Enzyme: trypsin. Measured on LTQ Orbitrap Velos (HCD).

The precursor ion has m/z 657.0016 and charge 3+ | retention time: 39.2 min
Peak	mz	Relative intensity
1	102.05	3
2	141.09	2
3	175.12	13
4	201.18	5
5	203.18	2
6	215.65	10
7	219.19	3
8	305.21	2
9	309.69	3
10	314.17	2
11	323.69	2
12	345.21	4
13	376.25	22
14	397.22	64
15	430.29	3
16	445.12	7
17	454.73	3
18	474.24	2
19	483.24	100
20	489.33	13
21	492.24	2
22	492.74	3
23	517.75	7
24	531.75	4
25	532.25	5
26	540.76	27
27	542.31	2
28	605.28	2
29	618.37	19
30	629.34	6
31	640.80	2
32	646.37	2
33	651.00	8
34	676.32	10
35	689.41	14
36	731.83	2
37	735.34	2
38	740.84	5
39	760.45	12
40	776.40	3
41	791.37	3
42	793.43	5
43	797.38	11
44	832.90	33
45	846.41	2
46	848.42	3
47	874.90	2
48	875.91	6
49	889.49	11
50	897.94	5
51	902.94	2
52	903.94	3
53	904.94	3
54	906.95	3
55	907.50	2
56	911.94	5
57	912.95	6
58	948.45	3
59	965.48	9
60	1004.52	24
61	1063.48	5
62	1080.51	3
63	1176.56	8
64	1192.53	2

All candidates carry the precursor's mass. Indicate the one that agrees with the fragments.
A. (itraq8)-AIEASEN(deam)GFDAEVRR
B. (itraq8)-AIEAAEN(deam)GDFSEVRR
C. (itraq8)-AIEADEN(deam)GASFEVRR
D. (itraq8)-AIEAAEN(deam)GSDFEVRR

Best fit: B
Matches (b and y ions) = 12 for A, 26 for B, 15 for C and 21 for D.

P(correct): 99%
Annotation:
175.12 y1 +R
430.29 y3 +VR
215.65 y3++
646.37 y5 +SE
323.69 y5++
793.43 y6 +F
397.22 y6++
454.73 y7++ +D
965.48 y8 +G
483.24 y8++
1080.51 y9 +N(deam)
540.76 y9++
605.28 y10++ +E
640.80 y11++ +A
676.32 y12++ +A
740.84 y13++ +E
797.38 y14++ +I
376.25 b1 +(itraq8)-A
489.33 b2 +I
618.37 b3 +E
689.41 b4 +A
760.45 b5 +A
889.49 b6 +E
1004.52 b7 +N(deam)
1176.56 b9 +GD
897.94 b14++
542.31 y4-NH3
629.34 y5-NH3
776.40 y6-NH3
948.45 y8-NH3
474.24 y8-H2O++
1063.48 y9-NH3
531.75 y9-H2O++
532.25 y9-NH3++
1192.53 y10-NH3
731.83 y13-H2O++
651.00 precursor-H2O+++
314.17 int IEA
102.05 imm(E)
305.21 intact tag